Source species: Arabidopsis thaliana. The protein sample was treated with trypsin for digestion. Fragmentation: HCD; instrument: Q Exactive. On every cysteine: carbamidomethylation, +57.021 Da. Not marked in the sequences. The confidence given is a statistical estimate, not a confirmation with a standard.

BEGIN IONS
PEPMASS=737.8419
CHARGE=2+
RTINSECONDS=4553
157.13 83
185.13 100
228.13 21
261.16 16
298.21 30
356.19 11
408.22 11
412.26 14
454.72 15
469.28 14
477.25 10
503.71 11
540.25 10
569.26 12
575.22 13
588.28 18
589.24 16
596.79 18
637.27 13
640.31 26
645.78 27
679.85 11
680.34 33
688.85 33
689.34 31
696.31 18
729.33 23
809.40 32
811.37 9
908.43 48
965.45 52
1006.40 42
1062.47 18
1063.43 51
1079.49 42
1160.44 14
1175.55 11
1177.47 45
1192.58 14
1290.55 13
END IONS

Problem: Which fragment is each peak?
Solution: 261.16 = y(2) +NK, 408.22 = y(3) +F, 575.22 = y(4) +S[+79.9663], 1006.40 = y(8), 503.71 = y(8)++, 1063.43 = y(9) +G, 1177.47 = y(10) +N, 589.24 = y(10)++, 1290.55 = y(11) +L, 645.78 = y(11)++, 185.13 = b(2) +AL, 298.21 = b(3) +L, 412.26 = b(4) +N, 469.28 = b(5) +G, 477.25 = y(4)-H3PO4, 640.31 = y(5)-H3PO4, 811.37 = y(7)-H3PO4, 908.43 = y(8)-H3PO4, 454.72 = y(8)-H3PO4++, 965.45 = y(9)-H3PO4, 1079.49 = y(10)-H3PO4, 1160.44 = y(10)-NH3, 540.25 = y(10)-H3PO4++, 1192.58 = y(11)-H3PO4, 596.79 = y(11)-H3PO4++, 637.27 = y(11)-NH3++, 157.13 = a(2), 688.85 = precursor-H3PO4++, 729.33 = precursor-NH3++, 228.13 = int(LN)

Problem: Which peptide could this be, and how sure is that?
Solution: ALLNGPGNYS[+79.9663]FNK (99%)

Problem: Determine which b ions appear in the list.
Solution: b2, b3, b4 and b5.

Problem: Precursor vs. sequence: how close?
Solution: The deviation from the calculated m/z of 737.8399 is +2.6 ppm.